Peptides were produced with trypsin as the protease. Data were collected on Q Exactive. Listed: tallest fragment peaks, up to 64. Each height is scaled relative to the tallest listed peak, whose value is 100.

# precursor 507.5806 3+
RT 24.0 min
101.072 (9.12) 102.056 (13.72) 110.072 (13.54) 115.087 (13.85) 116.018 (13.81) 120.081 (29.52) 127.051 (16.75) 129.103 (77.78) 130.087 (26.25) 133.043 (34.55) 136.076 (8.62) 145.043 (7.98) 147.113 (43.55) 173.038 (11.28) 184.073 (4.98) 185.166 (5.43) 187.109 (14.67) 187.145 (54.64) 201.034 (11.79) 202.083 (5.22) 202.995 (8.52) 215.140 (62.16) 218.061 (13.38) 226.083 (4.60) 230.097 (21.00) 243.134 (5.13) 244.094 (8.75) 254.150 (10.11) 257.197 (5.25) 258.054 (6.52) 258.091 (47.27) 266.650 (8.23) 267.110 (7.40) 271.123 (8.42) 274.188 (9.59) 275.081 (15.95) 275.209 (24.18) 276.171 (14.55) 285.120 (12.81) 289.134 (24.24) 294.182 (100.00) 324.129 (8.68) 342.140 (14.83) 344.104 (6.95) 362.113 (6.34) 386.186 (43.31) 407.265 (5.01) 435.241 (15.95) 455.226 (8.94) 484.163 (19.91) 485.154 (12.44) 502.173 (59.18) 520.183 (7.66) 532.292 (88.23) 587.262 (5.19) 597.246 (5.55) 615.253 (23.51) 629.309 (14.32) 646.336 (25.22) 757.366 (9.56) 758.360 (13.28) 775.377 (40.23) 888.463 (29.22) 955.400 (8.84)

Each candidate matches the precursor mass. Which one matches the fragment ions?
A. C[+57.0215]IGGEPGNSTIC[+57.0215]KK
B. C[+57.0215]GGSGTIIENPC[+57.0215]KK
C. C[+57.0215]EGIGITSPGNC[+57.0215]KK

(B)
Counting the matched b and y ions gives 3 for A, 12 for B and 3 for C.

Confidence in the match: high
Marked peaks: Imm-E (102.056), y1-H2O (129.103), y1-NH3 (130.087), a1 (133.043), y1 (147.113), internal-GGS-H2O (184.073), internal-GGS (202.083), b2 (218.061), y2-H2O (257.197), y4^2 (266.650), b3 (275.081), y2 (275.209), b4-H2O (344.104), b4 (362.113), internal-PC[+57.0215]K (386.186), y3 (435.241), b6-H2O (502.173), b6 (520.183), y4 (532.292), b7-H2O (615.253), y5-NH3 (629.309), y5 (646.336), y6-H2O (757.366), y6 (775.377), y7 (888.463)